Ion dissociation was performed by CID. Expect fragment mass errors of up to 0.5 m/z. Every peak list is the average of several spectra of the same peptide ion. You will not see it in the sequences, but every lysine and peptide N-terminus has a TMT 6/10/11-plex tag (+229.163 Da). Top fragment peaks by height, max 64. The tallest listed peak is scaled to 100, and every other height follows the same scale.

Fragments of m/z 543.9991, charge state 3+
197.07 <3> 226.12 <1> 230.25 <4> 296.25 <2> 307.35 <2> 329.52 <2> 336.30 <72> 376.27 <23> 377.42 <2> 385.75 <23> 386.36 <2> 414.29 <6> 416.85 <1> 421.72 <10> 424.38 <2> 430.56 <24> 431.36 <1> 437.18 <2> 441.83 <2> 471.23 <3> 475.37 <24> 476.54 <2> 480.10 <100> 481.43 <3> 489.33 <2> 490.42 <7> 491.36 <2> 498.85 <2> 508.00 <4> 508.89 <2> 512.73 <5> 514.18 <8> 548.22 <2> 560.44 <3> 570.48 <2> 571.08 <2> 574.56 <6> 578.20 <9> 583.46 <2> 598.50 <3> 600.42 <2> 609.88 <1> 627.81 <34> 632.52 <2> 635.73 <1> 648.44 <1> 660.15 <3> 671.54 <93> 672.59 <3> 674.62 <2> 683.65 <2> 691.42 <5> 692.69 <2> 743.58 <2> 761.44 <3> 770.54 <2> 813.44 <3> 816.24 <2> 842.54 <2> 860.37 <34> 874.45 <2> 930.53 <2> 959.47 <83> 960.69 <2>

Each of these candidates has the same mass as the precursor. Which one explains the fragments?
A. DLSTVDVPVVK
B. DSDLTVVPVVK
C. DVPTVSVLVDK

Candidate B, DSDLTVVPVVK.

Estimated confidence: very high
Fragment assignments:
376.27	y1
475.37	y2
574.56	y3
671.54	y4
336.30	y4++
770.54	y5
385.75	y5++
761.44	b5
860.37	b6
430.56	b6++
959.47	b7
480.10	b7++
578.20	b9++
627.81	b10++
414.29	b2-H2O
421.72	b6-H2O++
377.42	y1 isotope
476.54	y2 isotope
672.59	y4 isotope